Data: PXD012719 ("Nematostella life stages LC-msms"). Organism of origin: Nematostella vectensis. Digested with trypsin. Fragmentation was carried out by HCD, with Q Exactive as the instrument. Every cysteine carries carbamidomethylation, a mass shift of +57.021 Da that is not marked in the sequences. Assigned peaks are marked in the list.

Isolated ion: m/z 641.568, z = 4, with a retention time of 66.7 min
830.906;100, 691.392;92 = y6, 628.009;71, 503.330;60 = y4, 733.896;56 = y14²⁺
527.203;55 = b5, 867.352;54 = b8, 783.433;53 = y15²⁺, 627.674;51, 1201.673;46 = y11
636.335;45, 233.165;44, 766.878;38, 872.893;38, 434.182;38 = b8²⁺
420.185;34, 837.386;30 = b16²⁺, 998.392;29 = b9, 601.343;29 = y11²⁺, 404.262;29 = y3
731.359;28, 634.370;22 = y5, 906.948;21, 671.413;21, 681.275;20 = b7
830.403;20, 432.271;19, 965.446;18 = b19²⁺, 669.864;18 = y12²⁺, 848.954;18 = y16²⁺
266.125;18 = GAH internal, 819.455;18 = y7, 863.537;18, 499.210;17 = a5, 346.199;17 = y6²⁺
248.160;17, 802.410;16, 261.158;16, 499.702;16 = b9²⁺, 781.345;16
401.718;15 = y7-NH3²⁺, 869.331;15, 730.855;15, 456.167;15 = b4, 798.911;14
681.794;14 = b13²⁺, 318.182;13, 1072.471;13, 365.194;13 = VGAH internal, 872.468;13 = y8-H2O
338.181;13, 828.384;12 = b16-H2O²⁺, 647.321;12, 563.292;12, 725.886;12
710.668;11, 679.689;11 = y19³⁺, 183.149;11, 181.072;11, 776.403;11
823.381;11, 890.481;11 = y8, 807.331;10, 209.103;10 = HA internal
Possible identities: {"CGTHAPGWMVGAHPTLAQGMVTRK": 0.99}
Modifications: only the fixed ones
Calculated mass: 2562.2406 Da
Backbone bonds with an ion: 14 of 23
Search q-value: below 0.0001
Measured neutral mass: 2562.243 Da